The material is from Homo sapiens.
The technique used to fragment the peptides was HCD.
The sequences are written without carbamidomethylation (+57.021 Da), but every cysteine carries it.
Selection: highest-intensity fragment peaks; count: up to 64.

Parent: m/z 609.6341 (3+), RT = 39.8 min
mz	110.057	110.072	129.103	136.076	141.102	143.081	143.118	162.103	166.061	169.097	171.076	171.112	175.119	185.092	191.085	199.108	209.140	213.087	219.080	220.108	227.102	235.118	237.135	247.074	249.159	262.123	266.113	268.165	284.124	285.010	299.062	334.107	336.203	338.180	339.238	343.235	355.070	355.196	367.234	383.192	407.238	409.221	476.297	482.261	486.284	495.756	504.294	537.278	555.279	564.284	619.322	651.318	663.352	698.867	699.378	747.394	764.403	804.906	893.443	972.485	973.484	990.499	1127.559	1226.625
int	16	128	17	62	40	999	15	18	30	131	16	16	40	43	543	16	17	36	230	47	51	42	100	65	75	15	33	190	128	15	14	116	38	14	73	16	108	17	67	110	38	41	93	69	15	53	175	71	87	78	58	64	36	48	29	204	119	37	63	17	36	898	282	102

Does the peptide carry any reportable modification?
No, none to report.

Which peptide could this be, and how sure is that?
  SMDPAVVHPELNGAAYR, 99%

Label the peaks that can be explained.
110.072 Imm-H; 136.076 Imm-Y; 141.102 int PA-CO; 143.081 int AA; 143.118 int AV-CO; 169.097 int PA; 171.112 int AV; 175.119 y1; 185.092 int DP-CO; 191.085 a2; 199.108 int PE-CO; 209.140 int VH-CO; 213.087 int DP; 219.080 b2; 227.102 int PE; 235.118 int HP; 237.135 int VH; 247.074 int MD; 268.165 int PAV; 284.124 int DPA; 334.107 b3; 336.203 int VVH; 338.180 y2; 367.234 int PAVV; 383.192 int DPAV; 407.238 int AVVH; 409.221 y3; 495.756 y9^2; 504.294 int PAVVH; 537.278 y5; 555.279 y10-H2O^2; 564.284 y10^2; 651.318 y6; 663.352 y12^2; 698.867 y13^2; 747.394 y14^2; 764.403 y7; 804.906 y15^2; 893.443 y8; 972.485 y9-H2O; 973.484 y9-NH3; 990.499 y9; 1127.559 y10; 1226.625 y11

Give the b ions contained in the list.
b2 and b3.

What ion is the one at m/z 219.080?
m/z 219.080 = b2; the first 2 residues (SM), charge 1+.

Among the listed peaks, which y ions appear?
y1, y2, y3, y5, y6, y7, y8, y9, y10, y11, y12, y13, y14 and y15.